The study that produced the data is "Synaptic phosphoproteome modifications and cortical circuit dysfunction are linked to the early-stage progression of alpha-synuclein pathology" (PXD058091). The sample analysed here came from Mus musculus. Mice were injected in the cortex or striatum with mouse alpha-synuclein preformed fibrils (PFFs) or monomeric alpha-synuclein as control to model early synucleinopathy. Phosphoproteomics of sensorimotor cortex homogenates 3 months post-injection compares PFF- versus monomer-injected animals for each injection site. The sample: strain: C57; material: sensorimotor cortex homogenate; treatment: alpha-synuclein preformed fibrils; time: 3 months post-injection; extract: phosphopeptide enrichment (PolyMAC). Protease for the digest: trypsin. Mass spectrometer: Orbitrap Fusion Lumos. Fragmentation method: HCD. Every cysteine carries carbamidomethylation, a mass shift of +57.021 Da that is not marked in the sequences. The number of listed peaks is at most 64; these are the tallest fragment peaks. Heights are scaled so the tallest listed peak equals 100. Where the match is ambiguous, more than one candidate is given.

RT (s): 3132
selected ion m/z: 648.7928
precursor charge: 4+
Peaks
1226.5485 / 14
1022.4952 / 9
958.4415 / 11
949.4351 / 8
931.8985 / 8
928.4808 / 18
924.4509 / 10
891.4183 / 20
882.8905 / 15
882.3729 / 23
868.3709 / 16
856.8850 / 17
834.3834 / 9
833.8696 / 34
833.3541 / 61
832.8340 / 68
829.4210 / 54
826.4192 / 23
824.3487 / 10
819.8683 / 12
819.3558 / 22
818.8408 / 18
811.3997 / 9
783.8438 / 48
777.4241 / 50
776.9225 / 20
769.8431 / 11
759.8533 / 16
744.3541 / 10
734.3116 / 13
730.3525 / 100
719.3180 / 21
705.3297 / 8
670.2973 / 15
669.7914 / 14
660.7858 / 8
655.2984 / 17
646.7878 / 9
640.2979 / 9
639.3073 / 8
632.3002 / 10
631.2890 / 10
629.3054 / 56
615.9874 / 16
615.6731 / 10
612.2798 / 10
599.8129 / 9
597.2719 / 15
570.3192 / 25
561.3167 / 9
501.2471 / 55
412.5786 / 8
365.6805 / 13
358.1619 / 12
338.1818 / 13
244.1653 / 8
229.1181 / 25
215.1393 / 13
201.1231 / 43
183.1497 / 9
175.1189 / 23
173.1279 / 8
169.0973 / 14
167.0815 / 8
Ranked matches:
* VEELDESRHMT[+79.9663]QEVVTQYYR, 70%
* VEELDES[+79.9663]RHMTQEVVTQYYR, 25%
Source protein: Serine/threonine-protein kinase NLK (Nlk, O54949)
Protein's organism: Mus musculus
Precursor neutral mass: 2591.142 Da
Peak assignments (first sequence): y(1) = 175.1189; a(2) = 201.1231; b(2) = 229.1181; y(2) = 338.1818; b(3) = 358.1619; y(5)++ = 365.6805; y(3) = 501.2471; y(4)-NH3 = 612.2798; y(4) = 629.3054; b(12)-H3PO4++ = 719.3180; y(5) = 730.3525; b(13)-H3PO4++ = 783.8438; y(6) = 829.4210; b(13)++ = 832.8340; b(14)++ = 882.3729; y(7) = 928.4808; b(15)++ = 931.8985; b(8) = 958.4415; b(10) = 1226.5485